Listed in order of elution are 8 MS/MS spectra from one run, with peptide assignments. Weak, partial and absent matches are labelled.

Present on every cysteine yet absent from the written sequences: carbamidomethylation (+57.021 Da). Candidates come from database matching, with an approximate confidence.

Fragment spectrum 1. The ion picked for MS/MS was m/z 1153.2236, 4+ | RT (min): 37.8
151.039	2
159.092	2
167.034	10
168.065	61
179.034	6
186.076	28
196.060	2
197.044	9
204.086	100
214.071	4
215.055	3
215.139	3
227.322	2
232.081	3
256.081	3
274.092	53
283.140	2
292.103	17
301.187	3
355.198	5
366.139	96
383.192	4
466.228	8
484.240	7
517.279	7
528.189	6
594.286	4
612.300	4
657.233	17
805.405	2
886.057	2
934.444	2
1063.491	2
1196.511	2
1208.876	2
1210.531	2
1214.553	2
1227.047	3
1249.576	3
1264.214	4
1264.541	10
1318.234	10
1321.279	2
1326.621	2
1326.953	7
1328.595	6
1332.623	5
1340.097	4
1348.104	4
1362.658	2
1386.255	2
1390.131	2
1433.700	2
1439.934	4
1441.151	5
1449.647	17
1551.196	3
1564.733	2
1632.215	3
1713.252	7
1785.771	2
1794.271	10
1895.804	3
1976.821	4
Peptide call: ELPGVCN[+1913.6770]ETMMALWEECKPCLK selected as M+1
Match confidence: 0.90
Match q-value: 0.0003; Residues whose order the peaks leave open: E1-L2, P3-M10, C17-K18, P19-K22
Matched peaks:
151.039	2	unassigned
159.092	2	imm. W
167.034	10	unassigned
168.065	61	oxonium HexNAc-2H2O
179.034	6	unassigned
186.076	28	oxonium HexNAc-H2O
196.060	2	unassigned
197.044	9	unassigned
204.086	100	oxonium HexNAc
214.071	4	unassigned
215.055	3	unassigned
215.139	3	a2
227.322	2	unassigned
232.081	3	unassigned
256.081	3	unassigned
274.092	53	oxonium NeuAc-H2O
283.140	2	unassigned
292.103	17	oxonium NeuAc
301.187	3	unassigned
355.198	5	unassigned
366.139	96	oxonium HexHexNAc
383.192	4	unassigned
466.228	8	unassigned
484.240	7	unassigned
517.279	7	y4
528.189	6	oxonium Hex2HexNAc
594.286	4	unassigned
612.300	4	unassigned
657.233	17	oxonium HexHexNAcNeuAc
805.405	2	y6
886.057	2	unassigned
934.444	2	y7
1063.491	2	y8
1196.511	2	Y5^3
1208.876	2	unassigned
1210.531	2	unassigned
1214.553	2	unassigned
1227.047	3	y20^2
1249.576	3	y9
1264.214	4	unassigned
1264.541	10	unassigned
1318.234	10	unassigned
1321.279	2	unassigned
1326.621	2	unassigned
1326.953	7	unassigned
1328.595	6	unassigned
1332.623	5	unassigned
1340.097	4	unassigned
1348.104	4	Y0^2
1362.658	2	y10
1386.255	2	unassigned
1390.131	2	unassigned
1433.700	2	y11
1439.934	4	unassigned
1441.151	5	unassigned
1449.647	17	Y1^2
1551.196	3	Y2^2
1564.733	2	y12
1632.215	3	Y3^2
1713.252	7	Y4^2
1785.771	2	unassigned
1794.271	10	Y5^2
1895.804	3	unassigned
1976.821	4	unassigned

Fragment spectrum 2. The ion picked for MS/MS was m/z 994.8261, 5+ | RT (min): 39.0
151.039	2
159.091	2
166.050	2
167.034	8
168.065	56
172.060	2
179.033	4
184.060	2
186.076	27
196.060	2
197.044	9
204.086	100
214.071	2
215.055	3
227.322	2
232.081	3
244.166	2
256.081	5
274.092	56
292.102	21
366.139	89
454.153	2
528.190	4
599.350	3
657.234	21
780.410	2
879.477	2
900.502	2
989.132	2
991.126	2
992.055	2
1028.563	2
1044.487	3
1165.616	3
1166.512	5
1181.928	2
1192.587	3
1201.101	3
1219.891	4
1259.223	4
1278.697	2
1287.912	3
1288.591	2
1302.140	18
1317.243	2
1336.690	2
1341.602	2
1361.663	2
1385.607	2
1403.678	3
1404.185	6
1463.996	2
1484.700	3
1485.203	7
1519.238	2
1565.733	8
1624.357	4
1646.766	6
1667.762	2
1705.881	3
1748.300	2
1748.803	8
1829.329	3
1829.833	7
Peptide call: FN[+2569.9046]LTETSEAEIHQSFQHLLR
Match confidence: 0.90
Precursor mass error: +0.5 ppm; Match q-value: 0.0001; Residues whose order the peaks leave open: F1-E10, S14-R20
Matched peaks:
151.039	2	unassigned
159.091	2	unassigned
166.050	2	unassigned
167.034	8	unassigned
168.065	56	oxonium HexNAc-2H2O
172.060	2	unassigned
179.033	4	unassigned
184.060	2	unassigned
186.076	27	oxonium HexNAc-H2O
196.060	2	unassigned
197.044	9	unassigned
204.086	100	oxonium HexNAc
214.071	2	unassigned
215.055	3	unassigned
227.322	2	unassigned
232.081	3	unassigned
244.166	2	unassigned
256.081	5	unassigned
274.092	56	oxonium NeuAc-H2O
292.102	21	oxonium NeuAc
366.139	89	oxonium HexHexNAc
454.153	2	unassigned
528.190	4	oxonium Hex2HexNAc
599.350	3	unassigned
657.234	21	oxonium HexHexNAcNeuAc
780.410	2	unassigned
879.477	2	unassigned
900.502	2	y7
989.132	2	unassigned
991.126	2	unassigned
992.055	2	unassigned
1028.563	2	y8
1044.487	3	unassigned
1165.616	3	y9
1166.512	5	unassigned
1181.928	2	unassigned
1192.587	3	unassigned
1201.101	3	unassigned
1219.891	4	unassigned
1259.223	4	unassigned
1278.697	2	y10
1287.912	3	unassigned
1288.591	2	unassigned
1302.140	18	Y1^2
1317.243	2	unassigned
1336.690	2	unassigned
1341.602	2	unassigned
1361.663	2	unassigned
1385.607	2	unassigned
1403.678	3	Y2^2
1404.185	6	Y2^2 iso1
1463.996	2	unassigned
1484.700	3	Y3^2
1485.203	7	Y3^2 iso1
1519.238	2	unassigned
1565.733	8	Y4^2
1624.357	4	unassigned
1646.766	6	Y5^2
1667.762	2	unassigned
1705.881	3	unassigned
1748.300	2	unassigned
1748.803	8	unassigned
1829.329	3	unassigned
1829.833	7	unassigned

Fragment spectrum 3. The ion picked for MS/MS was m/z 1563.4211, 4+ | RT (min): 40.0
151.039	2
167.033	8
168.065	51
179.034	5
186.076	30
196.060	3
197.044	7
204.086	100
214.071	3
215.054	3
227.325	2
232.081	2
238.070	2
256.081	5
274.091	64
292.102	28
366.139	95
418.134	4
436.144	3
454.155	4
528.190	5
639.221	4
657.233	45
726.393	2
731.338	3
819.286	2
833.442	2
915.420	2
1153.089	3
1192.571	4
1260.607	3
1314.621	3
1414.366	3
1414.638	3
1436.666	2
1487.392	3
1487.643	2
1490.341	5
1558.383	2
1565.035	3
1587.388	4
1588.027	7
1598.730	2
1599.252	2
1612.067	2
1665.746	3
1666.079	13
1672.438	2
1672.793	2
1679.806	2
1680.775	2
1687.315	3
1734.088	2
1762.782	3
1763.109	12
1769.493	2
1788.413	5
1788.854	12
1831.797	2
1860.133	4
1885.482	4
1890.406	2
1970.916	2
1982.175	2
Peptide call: unassigned

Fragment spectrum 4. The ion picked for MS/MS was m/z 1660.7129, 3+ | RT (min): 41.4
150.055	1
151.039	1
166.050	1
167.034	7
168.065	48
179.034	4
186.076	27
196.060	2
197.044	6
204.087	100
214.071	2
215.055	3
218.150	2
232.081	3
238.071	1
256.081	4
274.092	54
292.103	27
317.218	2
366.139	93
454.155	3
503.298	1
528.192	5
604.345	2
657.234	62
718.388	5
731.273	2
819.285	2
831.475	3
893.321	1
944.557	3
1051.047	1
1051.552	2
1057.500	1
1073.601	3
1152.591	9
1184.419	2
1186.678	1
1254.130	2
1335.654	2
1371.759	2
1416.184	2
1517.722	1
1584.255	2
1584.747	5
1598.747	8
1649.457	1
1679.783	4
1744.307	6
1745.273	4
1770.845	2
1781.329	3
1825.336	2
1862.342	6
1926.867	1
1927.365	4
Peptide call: VLSNNSDANLELINTWVAK, glycosylated (about 2879 Da of glycan, composition uncertain)
Match confidence: 0.90
Matched peaks:
150.055	1	unassigned
151.039	1	unassigned
166.050	1	unassigned
167.034	7	unassigned
168.065	48	oxonium HexNAc-2H2O
179.034	4	unassigned
186.076	27	oxonium HexNAc-H2O
196.060	2	unassigned
197.044	6	unassigned
204.087	100	oxonium HexNAc
214.071	2	unassigned
215.055	3	unassigned
218.150	2	y2
232.081	3	unassigned
238.071	1	unassigned
256.081	4	unassigned
274.092	54	oxonium NeuAc-H2O
292.103	27	oxonium NeuAc
317.218	2	y3
366.139	93	oxonium HexHexNAc
454.155	3	unassigned
503.298	1	y4
528.192	5	oxonium Hex2HexNAc
604.345	2	y5
657.234	62	oxonium HexHexNAcNeuAc
718.388	5	y6
731.273	2	unassigned
819.285	2	unassigned
831.475	3	y7
893.321	1	unassigned
944.557	3	y8
1051.047	1	Y0^2
1051.552	2	Y0^2 iso1
1057.500	1	unassigned
1073.601	3	y9
1152.591	9	Y1^2
1184.419	2	unassigned
1186.678	1	y10
1254.130	2	Y2^2
1335.654	2	unassigned
1371.759	2	y12
1416.184	2	Y4^2
1517.722	1	unassigned
1584.255	2	unassigned
1584.747	5	unassigned
1598.747	8	unassigned
1649.457	1	unassigned
1679.783	4	unassigned
1744.307	6	unassigned
1745.273	4	unassigned
1770.845	2	unassigned
1781.329	3	unassigned
1825.336	2	unassigned
1862.342	6	unassigned
1926.867	1	unassigned
1927.365	4	unassigned

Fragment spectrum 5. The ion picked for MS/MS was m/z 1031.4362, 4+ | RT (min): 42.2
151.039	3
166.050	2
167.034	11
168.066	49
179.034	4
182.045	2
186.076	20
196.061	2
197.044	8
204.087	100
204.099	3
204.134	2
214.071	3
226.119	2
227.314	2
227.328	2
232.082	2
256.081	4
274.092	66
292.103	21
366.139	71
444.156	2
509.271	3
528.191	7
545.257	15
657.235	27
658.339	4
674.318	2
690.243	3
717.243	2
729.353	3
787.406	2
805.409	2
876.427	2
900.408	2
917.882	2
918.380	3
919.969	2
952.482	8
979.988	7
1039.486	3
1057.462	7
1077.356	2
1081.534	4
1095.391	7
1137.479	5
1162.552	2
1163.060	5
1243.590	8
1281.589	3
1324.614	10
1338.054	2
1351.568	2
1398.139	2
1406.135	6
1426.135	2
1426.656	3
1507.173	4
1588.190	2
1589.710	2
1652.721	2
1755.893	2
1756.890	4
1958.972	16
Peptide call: YLGN[+2366.8253]ATAIFFLPDEGK
Match confidence: 0.90
Precursor mass error: +0.6 ppm; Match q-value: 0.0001; Residues whose order the peaks leave open: Y1-I8, P12-E14, G15-K16
Matched peaks:
151.039	3	unassigned
166.050	2	unassigned
167.034	11	unassigned
168.066	49	oxonium HexNAc-2H2O
179.034	4	unassigned
182.045	2	unassigned
186.076	20	oxonium HexNAc-H2O
196.061	2	unassigned
197.044	8	unassigned
204.087	100	oxonium HexNAc
204.099	3	unassigned
204.134	2	y2
214.071	3	unassigned
226.119	2	unassigned
227.314	2	unassigned
227.328	2	unassigned
232.082	2	unassigned
256.081	4	unassigned
274.092	66	oxonium NeuAc-H2O
292.103	21	oxonium NeuAc
366.139	71	oxonium HexHexNAc
444.156	2	unassigned
509.271	3	unassigned
528.191	7	oxonium Hex2HexNAc
545.257	15	y5
657.235	27	oxonium HexHexNAcNeuAc
658.339	4	y6
674.318	2	b7-NH3
690.243	3	unassigned
717.243	2	unassigned
729.353	3	unassigned
787.406	2	b8-NH3
805.409	2	y7
876.427	2	unassigned
900.408	2	unassigned
917.882	2	unassigned
918.380	3	unassigned
919.969	2	unassigned
952.482	8	y8
979.988	7	Y1^2
1039.486	3	unassigned
1057.462	7	unassigned
1077.356	2	unassigned
1081.534	4	b10-NH3
1095.391	7	unassigned
1137.479	5	unassigned
1162.552	2	Y3^2
1163.060	5	Y3^2 iso1
1243.590	8	Y4^2
1281.589	3	unassigned
1324.614	10	Y5^2
1338.054	2	unassigned
1351.568	2	unassigned
1398.139	2	unassigned
1406.135	6	unassigned
1426.135	2	unassigned
1426.656	3	unassigned
1507.173	4	unassigned
1588.190	2	unassigned
1589.710	2	unassigned
1652.721	2	unassigned
1755.893	2	Y0
1756.890	4	Y0 iso1
1958.972	16	Y1

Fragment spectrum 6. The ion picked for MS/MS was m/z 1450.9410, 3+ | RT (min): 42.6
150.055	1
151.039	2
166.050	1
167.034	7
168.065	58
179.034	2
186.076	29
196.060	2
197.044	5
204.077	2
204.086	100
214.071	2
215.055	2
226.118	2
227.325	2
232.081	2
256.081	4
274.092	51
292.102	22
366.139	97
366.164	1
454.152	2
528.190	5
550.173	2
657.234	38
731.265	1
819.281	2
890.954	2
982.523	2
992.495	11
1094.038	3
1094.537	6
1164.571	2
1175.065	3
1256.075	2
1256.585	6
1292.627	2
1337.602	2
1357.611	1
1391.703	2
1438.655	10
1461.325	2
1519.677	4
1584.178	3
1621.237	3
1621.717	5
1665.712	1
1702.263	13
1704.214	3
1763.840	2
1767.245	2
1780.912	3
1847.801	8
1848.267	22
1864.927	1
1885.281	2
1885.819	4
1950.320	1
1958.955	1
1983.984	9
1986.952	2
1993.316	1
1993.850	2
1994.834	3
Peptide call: DLQSLEDILHQVENK carrying about 2570 Da of N-glycan of unsettled composition
Match confidence: 0.90
Matched peaks:
150.055	1	unassigned
151.039	2	unassigned
166.050	1	unassigned
167.034	7	unassigned
168.065	58	oxonium HexNAc-2H2O
179.034	2	unassigned
186.076	29	oxonium HexNAc-H2O
196.060	2	unassigned
197.044	5	unassigned
204.077	2	unassigned
204.086	100	oxonium HexNAc
214.071	2	unassigned
215.055	2	unassigned
226.118	2	unassigned
227.325	2	unassigned
232.081	2	unassigned
256.081	4	unassigned
274.092	51	oxonium NeuAc-H2O
292.102	22	oxonium NeuAc
366.139	97	oxonium HexHexNAc
366.164	1	unassigned
454.152	2	unassigned
528.190	5	oxonium Hex2HexNAc
550.173	2	unassigned
657.234	38	oxonium HexHexNAcNeuAc
731.265	1	unassigned
819.281	2	unassigned
890.954	2	Y0^2
982.523	2	unassigned
992.495	11	Y1^2
1094.038	3	Y2^2
1094.537	6	Y2^2 iso1
1164.571	2	b10
1175.065	3	Y3^2
1256.075	2	Y4^2
1256.585	6	Y4^2 iso1
1292.627	2	b11
1337.602	2	unassigned
1357.611	1	unassigned
1391.703	2	b12
1438.655	10	unassigned
1461.325	2	unassigned
1519.677	4	unassigned
1584.178	3	unassigned
1621.237	3	unassigned
1621.717	5	unassigned
1665.712	1	unassigned
1702.263	13	unassigned
1704.214	3	unassigned
1763.840	2	unassigned
1767.245	2	unassigned
1780.912	3	Y0
1847.801	8	unassigned
1848.267	22	unassigned
1864.927	1	unassigned
1885.281	2	unassigned
1885.819	4	unassigned
1950.320	1	unassigned
1958.955	1	unassigned
1983.984	9	Y1
1986.952	2	unassigned
1993.316	1	unassigned
1993.850	2	unassigned
1994.834	3	unassigned

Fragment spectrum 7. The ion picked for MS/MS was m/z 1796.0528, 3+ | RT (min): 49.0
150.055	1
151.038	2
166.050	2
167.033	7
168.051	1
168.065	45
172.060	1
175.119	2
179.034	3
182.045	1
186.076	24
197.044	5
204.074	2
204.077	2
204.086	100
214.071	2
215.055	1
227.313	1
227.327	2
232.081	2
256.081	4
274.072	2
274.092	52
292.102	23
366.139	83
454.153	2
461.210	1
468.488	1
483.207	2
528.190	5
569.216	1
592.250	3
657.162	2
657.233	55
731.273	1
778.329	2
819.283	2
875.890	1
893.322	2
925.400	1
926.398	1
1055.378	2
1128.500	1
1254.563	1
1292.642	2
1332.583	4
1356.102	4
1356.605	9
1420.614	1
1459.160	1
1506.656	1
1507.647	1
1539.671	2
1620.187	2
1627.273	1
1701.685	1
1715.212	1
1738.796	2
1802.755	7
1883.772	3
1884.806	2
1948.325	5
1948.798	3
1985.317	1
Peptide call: QLEEFLNQSSPFYFWMNGDR plus an N-glycan near 2878 Da; its composition is open
Match confidence: 0.90
Matched peaks:
150.055	1	unassigned
151.038	2	unassigned
166.050	2	unassigned
167.033	7	unassigned
168.051	1	unassigned
168.065	45	oxonium HexNAc-2H2O
172.060	1	unassigned
175.119	2	y1
179.034	3	unassigned
182.045	1	unassigned
186.076	24	oxonium HexNAc-H2O
197.044	5	unassigned
204.074	2	unassigned
204.077	2	unassigned
204.086	100	oxonium HexNAc
214.071	2	unassigned
215.055	1	unassigned
227.313	1	unassigned
227.327	2	unassigned
232.081	2	unassigned
256.081	4	unassigned
274.072	2	unassigned
274.092	52	oxonium NeuAc-H2O
292.102	23	oxonium NeuAc
366.139	83	oxonium HexHexNAc
454.153	2	unassigned
461.210	1	y4
468.488	1	unassigned
483.207	2	b4-NH3
528.190	5	oxonium Hex2HexNAc
569.216	1	unassigned
592.250	3	y5
657.162	2	unassigned
657.233	55	oxonium HexHexNAcNeuAc
731.273	1	unassigned
778.329	2	y6
819.283	2	unassigned
875.890	1	unassigned
893.322	2	unassigned
925.400	1	y7
926.398	1	y7 iso1
1055.378	2	unassigned
1128.500	1	unassigned
1254.563	1	Y0^2
1292.642	2	unassigned
1332.583	4	y10
1356.102	4	Y1^2
1356.605	9	Y1^2 iso1
1420.614	1	unassigned
1459.160	1	unassigned
1506.656	1	y12
1507.647	1	y12 iso1
1539.671	2	unassigned
1620.187	2	unassigned
1627.273	1	unassigned
1701.685	1	unassigned
1715.212	1	unassigned
1738.796	2	unassigned
1802.755	7	unassigned
1883.772	3	unassigned
1884.806	2	unassigned
1948.325	5	unassigned
1948.798	3	unassigned
1985.317	1	unassigned

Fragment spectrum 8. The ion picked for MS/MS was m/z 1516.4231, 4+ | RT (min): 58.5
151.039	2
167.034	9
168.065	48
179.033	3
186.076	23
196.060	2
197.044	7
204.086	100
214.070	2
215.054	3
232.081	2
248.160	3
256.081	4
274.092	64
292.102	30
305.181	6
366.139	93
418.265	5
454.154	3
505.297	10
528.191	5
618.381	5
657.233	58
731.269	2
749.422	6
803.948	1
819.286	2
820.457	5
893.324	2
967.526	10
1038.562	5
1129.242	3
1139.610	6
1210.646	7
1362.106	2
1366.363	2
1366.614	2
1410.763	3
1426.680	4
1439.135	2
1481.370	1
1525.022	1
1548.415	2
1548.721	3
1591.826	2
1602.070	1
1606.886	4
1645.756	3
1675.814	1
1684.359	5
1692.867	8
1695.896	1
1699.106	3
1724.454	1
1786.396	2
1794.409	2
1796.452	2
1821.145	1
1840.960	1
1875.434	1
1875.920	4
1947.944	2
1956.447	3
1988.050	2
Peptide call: QLAHQSNSTNIFFSPVSIATAFAMLSLGTK with an N-glycan of about 2880 Da, composition not settled, taking the precursor as the M+1 isotope peak
Match confidence: 0.90
Matched peaks:
151.039	2	unassigned
167.034	9	unassigned
168.065	48	oxonium HexNAc-2H2O
179.033	3	unassigned
186.076	23	oxonium HexNAc-H2O
196.060	2	unassigned
197.044	7	unassigned
204.086	100	oxonium HexNAc
214.070	2	unassigned
215.054	3	unassigned
232.081	2	unassigned
248.160	3	y2
256.081	4	unassigned
274.092	64	unassigned
292.102	30	unassigned
305.181	6	y3
366.139	93	oxonium HexHexNAc
418.265	5	y4
454.154	3	unassigned
505.297	10	y5
528.191	5	oxonium Hex2HexNAc
618.381	5	y6
657.233	58	unassigned
731.269	2	unassigned
749.422	6	y7
803.948	1	y16^2
819.286	2	unassigned
820.457	5	y8
893.324	2	unassigned
967.526	10	y9
1038.562	5	y10
1129.242	3	unassigned
1139.610	6	y11
1210.646	7	y12
1362.106	2	unassigned
1366.363	2	unassigned
1366.614	2	unassigned
1410.763	3	y14
1426.680	4	unassigned
1439.135	2	unassigned
1481.370	1	unassigned
1525.022	1	unassigned
1548.415	2	unassigned
1548.721	3	unassigned
1591.826	2	unassigned
1602.070	1	unassigned
1606.886	4	y16
1645.756	3	unassigned
1675.814	1	unassigned
1684.359	5	unassigned
1692.867	8	Y1^2
1695.896	1	unassigned
1699.106	3	unassigned
1724.454	1	unassigned
1786.396	2	unassigned
1794.409	2	Y2^2
1796.452	2	unassigned
1821.145	1	unassigned
1840.960	1	unassigned
1875.434	1	Y3^2
1875.920	4	Y3^2 iso1
1947.944	2	unassigned
1956.447	3	Y4^2
1988.050	2	y19

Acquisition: Conditions of this sample: material: plasma. Digest: trypsin. The peptide ions were fragmented by HCD.